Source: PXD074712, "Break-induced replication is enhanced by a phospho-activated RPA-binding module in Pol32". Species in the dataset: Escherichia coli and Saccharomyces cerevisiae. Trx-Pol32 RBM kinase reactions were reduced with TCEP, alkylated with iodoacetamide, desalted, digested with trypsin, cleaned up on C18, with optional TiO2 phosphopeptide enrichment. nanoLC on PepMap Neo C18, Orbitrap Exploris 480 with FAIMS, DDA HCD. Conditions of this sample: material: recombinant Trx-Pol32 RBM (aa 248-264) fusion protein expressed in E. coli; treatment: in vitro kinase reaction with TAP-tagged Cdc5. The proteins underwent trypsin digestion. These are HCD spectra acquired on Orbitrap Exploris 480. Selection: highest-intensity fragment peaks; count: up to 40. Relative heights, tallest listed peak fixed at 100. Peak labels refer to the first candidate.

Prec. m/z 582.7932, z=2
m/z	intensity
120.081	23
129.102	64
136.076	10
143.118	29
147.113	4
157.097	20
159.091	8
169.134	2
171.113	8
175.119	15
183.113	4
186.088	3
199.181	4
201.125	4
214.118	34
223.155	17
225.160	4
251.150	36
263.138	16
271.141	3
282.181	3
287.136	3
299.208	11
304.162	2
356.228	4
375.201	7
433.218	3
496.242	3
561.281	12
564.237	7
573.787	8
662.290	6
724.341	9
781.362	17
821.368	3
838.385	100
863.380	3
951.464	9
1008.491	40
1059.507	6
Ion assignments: 175.119 -> y1+ | 304.162 -> y2+ | 375.201 -> y3+ | 561.281 -> y4+ | 724.341 -> y5+ | 781.362 -> y6+ | 838.385 -> y7+ | 951.464 -> y8+ | 1008.491 -> y9+ | 157.097 -> b2+ | 214.118 -> b3+ | 287.136 -> y2-NH3+ | 129.102 -> a2+ | 573.787 -> precursor-H2O++ | 143.118 -> int(GL-CO) | 171.113 -> int(GL) | 136.076 -> imm Y | 159.091 -> imm W
Proposed peptide: GVGLGGYWAER
Probability correct: 99%
PTMs: none | Calculated mass: 1163.5724 Da | Precursor error: -0.4 ppm | Share of listed intensity explained: 70% | Precursor neutral mass: 1163.572 Da | Residues whose order the peaks leave open: G1-V2